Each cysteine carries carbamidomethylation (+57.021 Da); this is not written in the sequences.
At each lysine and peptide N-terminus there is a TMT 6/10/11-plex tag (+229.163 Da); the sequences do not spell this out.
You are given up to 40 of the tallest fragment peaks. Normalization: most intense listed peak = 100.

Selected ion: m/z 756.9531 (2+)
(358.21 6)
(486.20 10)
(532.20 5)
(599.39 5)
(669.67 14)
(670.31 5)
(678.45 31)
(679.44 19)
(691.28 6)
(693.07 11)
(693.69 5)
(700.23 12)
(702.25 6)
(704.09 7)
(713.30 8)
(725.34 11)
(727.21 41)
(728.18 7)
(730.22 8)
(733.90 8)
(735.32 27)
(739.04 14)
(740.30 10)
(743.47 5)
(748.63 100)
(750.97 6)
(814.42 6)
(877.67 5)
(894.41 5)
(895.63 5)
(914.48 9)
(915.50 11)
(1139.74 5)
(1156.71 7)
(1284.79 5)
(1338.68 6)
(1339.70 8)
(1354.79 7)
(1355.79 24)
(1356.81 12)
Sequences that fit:
#1 QQLTGHSKR [99%]
Modifications: only the fixed ones; Precursor mass error: -1.4 ppm; Matched intensity: 14%; Cleavages seen: 7 of 8; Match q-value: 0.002; Observed mass: 1511.892 Da
Matched peaks:
m/z 358.21: b1
m/z 486.20: b2
m/z 532.20: y2
m/z 599.39: b3
m/z 700.23: b4
m/z 740.30: b5-NH3
m/z 894.41: b6
m/z 914.48: y6
m/z 1338.68: b8

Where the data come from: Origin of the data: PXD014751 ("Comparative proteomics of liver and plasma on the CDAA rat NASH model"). The origin of the sample is Rattus norvegicus. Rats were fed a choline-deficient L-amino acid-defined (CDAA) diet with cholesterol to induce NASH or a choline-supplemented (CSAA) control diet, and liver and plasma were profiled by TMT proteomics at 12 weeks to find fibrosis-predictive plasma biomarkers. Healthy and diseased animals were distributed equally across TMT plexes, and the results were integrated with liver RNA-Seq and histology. The sample: strain: Han Wistar (RjHan:WI); time: 12 weeks on diet; diet: CDAA and CSAA animals mixed in one TMT plex. Protein digestion was performed with trypsin. These are CID spectra acquired on Orbitrap Fusion Lumos. Fragment tolerance: 0.5 m/z.